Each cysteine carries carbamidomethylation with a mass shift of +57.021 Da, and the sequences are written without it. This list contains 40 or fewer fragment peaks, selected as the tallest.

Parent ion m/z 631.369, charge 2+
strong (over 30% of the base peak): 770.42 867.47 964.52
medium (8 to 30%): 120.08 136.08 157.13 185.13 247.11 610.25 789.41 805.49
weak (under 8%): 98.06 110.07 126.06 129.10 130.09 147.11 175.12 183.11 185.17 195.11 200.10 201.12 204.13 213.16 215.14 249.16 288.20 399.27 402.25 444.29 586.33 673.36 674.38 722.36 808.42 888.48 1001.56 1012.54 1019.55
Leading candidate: AILPPPGGDVIGR
Conf.: very high
Other possibilities: none close
Elemental formula: C57H96N16O16 | Calculated monoisotopic mass: 1260.7190 Da | Cleavages seen: 7 of 12 | Protein: UDP-N-acetylglucosamine 1-carboxyvinyltransferase (murA, A0A0B7GSU2) | Protein positions: 109-121 | Precursor neutral mass: 1260.723 Da | Stretches of unproven order: A1-I2, G7-D9, V10-G12
Identified fragments:
m/z 157.13: a2
m/z 175.12: y1
m/z 185.13: b2
m/z 185.17: int VI-CO
m/z 195.11: int PP
m/z 213.16: int VI
m/z 444.29: y4
m/z 673.36: y7
m/z 770.42: y8
m/z 867.47: y9
m/z 964.52: y10

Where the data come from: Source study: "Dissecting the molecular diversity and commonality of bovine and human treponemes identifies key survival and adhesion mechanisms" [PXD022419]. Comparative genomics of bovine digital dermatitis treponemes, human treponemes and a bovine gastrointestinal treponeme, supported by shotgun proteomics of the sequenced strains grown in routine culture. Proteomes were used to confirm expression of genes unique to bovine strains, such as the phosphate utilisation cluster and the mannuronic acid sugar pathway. Sample conditions: organism: Treponema phagedenis; material: cell pellet. The digest was prepared with trypsin. The measurements were made on Q Exactive.